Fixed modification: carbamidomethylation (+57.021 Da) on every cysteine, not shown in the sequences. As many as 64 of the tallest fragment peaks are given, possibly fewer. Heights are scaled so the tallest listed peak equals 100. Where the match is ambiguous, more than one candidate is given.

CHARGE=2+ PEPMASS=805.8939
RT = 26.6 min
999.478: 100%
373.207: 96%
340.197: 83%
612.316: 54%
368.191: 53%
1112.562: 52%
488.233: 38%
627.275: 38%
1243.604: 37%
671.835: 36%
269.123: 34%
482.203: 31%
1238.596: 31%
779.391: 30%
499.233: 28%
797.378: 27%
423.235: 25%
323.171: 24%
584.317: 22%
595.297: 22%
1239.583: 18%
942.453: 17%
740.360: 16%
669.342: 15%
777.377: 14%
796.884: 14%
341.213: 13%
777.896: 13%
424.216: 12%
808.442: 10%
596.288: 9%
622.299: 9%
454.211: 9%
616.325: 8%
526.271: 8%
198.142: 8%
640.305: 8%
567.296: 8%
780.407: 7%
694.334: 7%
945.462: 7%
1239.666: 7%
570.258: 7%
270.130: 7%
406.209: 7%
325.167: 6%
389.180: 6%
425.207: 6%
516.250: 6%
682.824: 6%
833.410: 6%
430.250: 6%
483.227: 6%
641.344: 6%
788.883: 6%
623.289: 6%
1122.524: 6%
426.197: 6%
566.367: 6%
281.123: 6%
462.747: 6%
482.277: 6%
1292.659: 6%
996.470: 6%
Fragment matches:
269.12  b3
340.20  a4
368.19  b4
373.21  y3
482.20  b5-17
488.23  y4
499.23  b5
570.26  internal YYKD
584.32  a6
595.30  b6-17
612.32  b6
616.33  y5
622.30  y10^2
641.34  a7
669.34  b7
671.84  y11^2
777.38  y13^2
779.39  y6
796.88  p-18^2
797.38  p-17^2
942.45  y7
999.48  y8
1112.56  y9
1238.60  b11
1243.60  y10
First choice: GPNVMLGYYKDPEK, confident
Calculated monoisotopic mass: 1609.7810 Da | Precursor mass error: -4.8 ppm | Intensity explained: 70% | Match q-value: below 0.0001 | Precursor neutral mass: 1609.773 Da

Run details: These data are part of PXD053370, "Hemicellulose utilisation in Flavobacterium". The sample was taken from Flavobacterium sp. F52. The sample: strain: DSM2064 (UW101); material: whole cells; medium: minimal A medium with xyloglucan. Protein digestion was performed with trypsin. Data acquired on Orbitrap Fusion.